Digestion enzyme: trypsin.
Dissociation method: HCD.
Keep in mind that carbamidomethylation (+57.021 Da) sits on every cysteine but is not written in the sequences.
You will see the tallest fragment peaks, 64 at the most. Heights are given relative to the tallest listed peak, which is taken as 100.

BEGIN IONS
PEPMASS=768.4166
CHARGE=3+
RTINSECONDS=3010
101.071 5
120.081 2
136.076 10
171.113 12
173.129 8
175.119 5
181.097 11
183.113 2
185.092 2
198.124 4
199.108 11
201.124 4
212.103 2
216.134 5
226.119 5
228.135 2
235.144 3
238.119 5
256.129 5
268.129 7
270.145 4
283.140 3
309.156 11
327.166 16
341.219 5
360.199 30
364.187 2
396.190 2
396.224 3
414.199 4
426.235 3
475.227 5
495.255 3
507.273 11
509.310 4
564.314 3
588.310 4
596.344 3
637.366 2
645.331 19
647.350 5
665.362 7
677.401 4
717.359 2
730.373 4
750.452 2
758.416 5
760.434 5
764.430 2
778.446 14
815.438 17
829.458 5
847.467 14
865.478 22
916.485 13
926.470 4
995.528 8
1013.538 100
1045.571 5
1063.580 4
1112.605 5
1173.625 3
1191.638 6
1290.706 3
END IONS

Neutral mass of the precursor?
With 1.00728 as the proton mass, (m/z − 1.00728) × 3 = 2302.228 Da.

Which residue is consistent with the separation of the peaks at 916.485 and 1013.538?
The gap amounts to 97.053; the matching residue is proline (P) at residue mass 97.053.

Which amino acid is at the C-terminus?
Arginine, symbol R.

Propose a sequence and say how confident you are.
TPAPQGLLSPTQVPTGLGLDGQR 99%

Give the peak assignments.
101.071 immonium Q
171.113 a2
173.129 int LS-CO
175.119 y1
181.097 b2-H2O
183.113 int LS-H2O
185.092 int SP
198.124 int PQ-CO
199.108 b2
201.124 int LS
226.119 int PQ
228.135 int QV
238.119 y4++
256.129 int PTG
270.145 b3
283.140 int PQG
309.156 int PTQ-H2O
327.166 int PTQ
341.219 int GLGL
360.199 y3
396.224 int PQGL
414.199 int SPTQ
426.235 int PTQV
475.227 y4
495.255 b5
507.273 y10++
509.310 int PQGLL
564.314 int PAPQGL
588.310 y5
596.344 int PQGLLS
637.366 a7
645.331 y6
647.350 b7-H2O
665.362 b7
750.452 a8
758.416 y7
760.434 b8-H2O
778.446 b8
815.438 y8
847.467 b9-H2O
865.478 b9
916.485 y9
995.528 y10-H2O
1013.538 y10
1045.571 b11-H2O
1063.580 b11
1112.605 y11
1173.625 b12-H2O
1191.638 b12
1290.706 b13

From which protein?
CDK5 and ABL1 enzyme substrate 2 (CABLES2, Q9BTV7, Homo sapiens), residues 97 to 119.

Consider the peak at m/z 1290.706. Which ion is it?
The peak at m/z 1290.706 is b13: the first 13 residues (TPAPQGLLSPTQV), charge 1+.

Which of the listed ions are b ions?
b2, b3, b5, b7, b8, b9, b11, b12 and b13.